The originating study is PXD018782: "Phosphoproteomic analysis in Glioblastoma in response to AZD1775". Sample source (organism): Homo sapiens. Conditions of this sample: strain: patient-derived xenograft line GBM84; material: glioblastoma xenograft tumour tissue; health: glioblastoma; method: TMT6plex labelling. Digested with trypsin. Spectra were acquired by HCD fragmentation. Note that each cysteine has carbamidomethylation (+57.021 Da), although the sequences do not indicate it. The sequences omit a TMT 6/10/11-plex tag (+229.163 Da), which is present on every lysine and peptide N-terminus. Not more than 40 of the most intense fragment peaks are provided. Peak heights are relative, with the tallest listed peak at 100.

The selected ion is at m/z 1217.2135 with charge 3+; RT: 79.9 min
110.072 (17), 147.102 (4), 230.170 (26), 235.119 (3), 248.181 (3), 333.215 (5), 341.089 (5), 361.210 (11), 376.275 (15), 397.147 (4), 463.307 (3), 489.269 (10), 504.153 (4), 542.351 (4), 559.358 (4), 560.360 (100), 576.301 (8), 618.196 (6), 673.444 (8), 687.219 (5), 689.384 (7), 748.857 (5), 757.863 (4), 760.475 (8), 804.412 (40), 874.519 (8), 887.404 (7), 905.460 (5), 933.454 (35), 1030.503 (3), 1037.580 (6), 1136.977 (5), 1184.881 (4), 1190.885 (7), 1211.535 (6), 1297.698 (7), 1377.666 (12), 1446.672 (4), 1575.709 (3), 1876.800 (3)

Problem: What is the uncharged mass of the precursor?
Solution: In daltons, 3648.619, from (m/z − 1.00728) × 3.

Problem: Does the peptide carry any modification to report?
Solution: Yes, record phosphorylation on Y20.

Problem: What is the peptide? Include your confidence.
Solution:
#1 MQSLDEPWTEEEGDGSDHPY[Phospho]YNSIPSK	0.95

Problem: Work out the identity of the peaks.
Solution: 376.275: y1, 463.307: y2, 560.360: y3, 673.444: y4, 760.475: y5, 874.519: y6, 1037.580: y7, 1377.666: y9, 757.863: y10^2, 887.404: y13^2, 361.210: b1, 489.269: b2, 576.301: b3, 689.384: b4, 804.412: b5, 933.454: b6, 1030.503: b7, 1446.672: b10, 1575.709: b11, 1876.800: b14, 1136.977: b18^2, 542.351: y3-18, 748.857: y10-18^2, 333.215: a1, 905.460: a6, 1211.535: parent-17^3, 235.119: internal HP, 341.089: internal PY[Phospho], 397.147: internal GSDH, 504.153: internal PY[Phospho]Y, 618.196: internal PY[Phospho]YN, 110.072: Imm-H, 230.170: cleaved tag

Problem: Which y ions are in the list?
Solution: y1, y2, y3, y4, y5, y6, y7, y9, y10 and y13.

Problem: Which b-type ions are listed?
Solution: b1, b2, b3, b4, b5, b6, b7, b10, b11, b14 and b18.

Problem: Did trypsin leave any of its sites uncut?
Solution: Count: 0.

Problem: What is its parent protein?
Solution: SHC-transforming protein 3 (SHC3, Q92529), residues 322 to 348.